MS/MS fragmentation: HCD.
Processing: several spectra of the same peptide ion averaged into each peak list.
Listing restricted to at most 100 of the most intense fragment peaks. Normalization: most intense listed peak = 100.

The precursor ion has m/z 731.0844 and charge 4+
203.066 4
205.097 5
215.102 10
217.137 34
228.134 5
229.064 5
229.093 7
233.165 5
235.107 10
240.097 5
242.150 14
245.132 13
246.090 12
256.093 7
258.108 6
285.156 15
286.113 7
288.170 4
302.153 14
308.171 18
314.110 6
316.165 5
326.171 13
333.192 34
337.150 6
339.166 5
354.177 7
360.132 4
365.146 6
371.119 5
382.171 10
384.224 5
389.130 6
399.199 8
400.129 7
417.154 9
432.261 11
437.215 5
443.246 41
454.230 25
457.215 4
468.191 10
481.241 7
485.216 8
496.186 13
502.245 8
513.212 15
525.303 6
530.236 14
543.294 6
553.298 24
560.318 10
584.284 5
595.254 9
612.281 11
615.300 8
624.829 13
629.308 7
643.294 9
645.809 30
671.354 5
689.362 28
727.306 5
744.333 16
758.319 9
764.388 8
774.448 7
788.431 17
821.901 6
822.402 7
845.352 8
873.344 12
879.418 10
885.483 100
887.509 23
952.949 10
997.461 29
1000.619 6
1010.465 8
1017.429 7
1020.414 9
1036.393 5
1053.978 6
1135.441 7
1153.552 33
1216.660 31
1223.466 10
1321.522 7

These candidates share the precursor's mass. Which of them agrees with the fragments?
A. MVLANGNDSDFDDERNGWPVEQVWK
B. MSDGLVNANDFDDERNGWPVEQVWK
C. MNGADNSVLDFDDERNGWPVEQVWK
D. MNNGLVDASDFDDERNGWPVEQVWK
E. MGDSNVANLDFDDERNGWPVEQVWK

MNNGLVDASDFDDERNGWPVEQVWK, labeled D. The matched b and y ions number 14 for A, 13 for B, 14 for C, 20 for D and 13 for E.

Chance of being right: 99%
Peak identities:
885.483	y7
443.246	y7^2
333.192	y2
689.362	y5
454.230	int. PVEQ
553.298	int. PVEQV
788.431	y6
744.333	b7
285.156	int. NGL
513.212	b5-NH3
530.236	b5
326.171	int. PVE
246.090	b2
612.281	b6-NH3
432.261	y3
560.318	y4
879.418	y14^2
952.949	y15^2
417.154	b4
764.388	y12^2
502.245	a5
1010.465	y16^2
399.199	int. NNGL
629.308	b6
1017.429	b10
286.113	int. NNG
400.129	b4-NH3
822.402	y13^2 isotope
821.901	y13^2
543.294	y4-NH3
389.130	int. DASD
1053.978	y17^2
671.354	y5-H2O
229.064	b2-NH3
727.306	b7-NH3
316.165	y2-NH3
384.224	int. NGLV
457.215	int. ERNG
360.132	b3